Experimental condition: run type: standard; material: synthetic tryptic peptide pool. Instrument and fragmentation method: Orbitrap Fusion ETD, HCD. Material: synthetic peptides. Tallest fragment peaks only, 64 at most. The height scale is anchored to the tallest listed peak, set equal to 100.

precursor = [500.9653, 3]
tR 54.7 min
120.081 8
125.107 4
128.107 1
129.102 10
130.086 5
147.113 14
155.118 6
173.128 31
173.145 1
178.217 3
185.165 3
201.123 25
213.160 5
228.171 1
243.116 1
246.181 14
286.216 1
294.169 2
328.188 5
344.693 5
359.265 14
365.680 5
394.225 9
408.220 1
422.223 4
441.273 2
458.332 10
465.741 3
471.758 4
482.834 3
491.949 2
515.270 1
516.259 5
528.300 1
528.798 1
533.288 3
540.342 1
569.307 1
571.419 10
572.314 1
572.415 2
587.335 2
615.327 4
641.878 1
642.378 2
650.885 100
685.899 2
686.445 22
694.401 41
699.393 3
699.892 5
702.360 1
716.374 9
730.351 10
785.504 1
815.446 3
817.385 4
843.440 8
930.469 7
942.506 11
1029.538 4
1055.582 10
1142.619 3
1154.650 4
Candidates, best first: {"ISPRDFVDLVLVK": "99%"}
Mods: none
Molecular formula: C70H117N17O19
Calculated monoisotopic mass: 1499.8712 Da
Precursor error: +1.9 ppm
Matched intensity: 77%
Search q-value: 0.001
Precursor neutral mass: 1499.874 Da
Cleavage: one end was not made by the enzyme
Interpreted peaks: 120.081 Imm-F | 129.102 y(1)-18 | 130.086 y(1)-17 | 147.113 y(1) | 173.128 a(2) | 185.165 internal-LV-28 | 201.123 b(2) | 213.160 internal-LV | 228.171 y(2)-18 | 246.181 y(2) | 286.216 y(5)(2+) | 328.188 internal-VDL | 359.265 y(3) | 408.220 b(7)(2+) | 441.273 internal-DLVL | 458.332 y(4) | 465.741 b(8)(2+) | 516.259 internal-PRDF | 569.307 b(5) | 571.419 y(5) | 572.415 y(5) M+1 | 615.327 internal-PRDFV | 641.878 y(11)-18(2+) | 642.378 y(11)-17(2+) | 650.885 y(11)(2+) | 686.445 y(6) | 694.401 y(12)(2+) | 716.374 b(6) | 730.351 internal-PRDFVD | 785.504 y(7) | 815.446 b(7) | 930.469 b(8) | 1142.619 b(10)